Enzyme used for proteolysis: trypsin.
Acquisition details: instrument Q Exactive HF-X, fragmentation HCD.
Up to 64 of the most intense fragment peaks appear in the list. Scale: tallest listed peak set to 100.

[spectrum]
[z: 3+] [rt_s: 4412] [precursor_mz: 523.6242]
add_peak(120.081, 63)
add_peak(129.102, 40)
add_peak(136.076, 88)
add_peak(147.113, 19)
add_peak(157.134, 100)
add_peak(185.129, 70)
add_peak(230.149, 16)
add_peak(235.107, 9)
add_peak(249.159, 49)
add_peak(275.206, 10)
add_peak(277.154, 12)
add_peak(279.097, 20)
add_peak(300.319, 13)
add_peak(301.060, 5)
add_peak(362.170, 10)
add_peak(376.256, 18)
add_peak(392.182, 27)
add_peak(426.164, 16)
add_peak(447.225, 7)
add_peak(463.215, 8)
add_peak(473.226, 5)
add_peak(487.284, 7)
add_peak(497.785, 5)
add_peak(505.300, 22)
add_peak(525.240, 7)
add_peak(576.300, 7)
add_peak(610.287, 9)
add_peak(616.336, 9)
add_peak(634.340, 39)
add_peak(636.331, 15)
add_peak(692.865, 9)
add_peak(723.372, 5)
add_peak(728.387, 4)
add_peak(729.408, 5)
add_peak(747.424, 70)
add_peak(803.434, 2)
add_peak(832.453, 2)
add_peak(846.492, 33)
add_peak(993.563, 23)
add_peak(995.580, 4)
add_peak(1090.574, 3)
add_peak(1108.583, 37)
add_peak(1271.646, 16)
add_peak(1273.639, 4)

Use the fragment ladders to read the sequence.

Neutral precursor mass: 1567.851 Da, from m/z 523.6242 at charge 3+.

Reading the y ions from the C-terminus, with water plus a proton (19.018) as the start:
y1 147.113: +128.095 = K
y2 275.206: +128.093 = K
y3 376.256: +101.050 = T
y4 505.300: +129.044 = E
y5 634.340: +129.040 = E
y6 747.424: +113.084 = L/I
y7 846.492: +99.068 = V
y8 993.563: +147.071 = F
y9 1108.583: +115.020 = D
y10 1271.646: +163.063 = Y
Remainder from the last y ion to MH+: 297.21 = an open gap

Starting from a proton (1.007), the b series reads from the N-terminus:
b2 185.129: +184.122 = tentatively A + L/I, order unknown
b ion 576.300: +391.171 = an open gap
b ion 723.372: +147.072 = F

Joining the ladders at b 185.129 and y 1271.646: 113.09 = L/I

Together the steps give [184.122 Da]LYDFVLEETKK, with each open stretch written as its mass. Leu and Ile weigh the same, so both are written L.

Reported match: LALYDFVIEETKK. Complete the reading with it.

184.122 Da is LA, whose residues add up to 184.121.
The whole peptide comes to 1567.850 Da, against 1567.851 measured.

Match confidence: 0.99
Fragment assignments: y1 (147.113), y2 (275.206), y3 (376.256), y4 (505.300), y5 (634.340), y6 (747.424), y7 (846.492), y8 (993.563), y9 (1108.583), y10 (1271.646), y10 2+ (636.331), y11 2+ (692.865), y12 2+ (728.387), b2 (185.129), b5 (576.300), b6 (723.372), y1-H2O (129.102), y4-H2O (487.284), y5-H2O (616.336), y6-H2O (729.408), y9-H2O (1090.574), a2 (157.134), TK internal (230.149), LY-CO internal (249.159), LY internal (277.154), YD internal (279.097), DFV internal (362.170), LYD internal (392.182), YDF internal (426.164), ALYD internal (463.215), IEET internal (473.226), imm F (120.081), imm Y (136.076)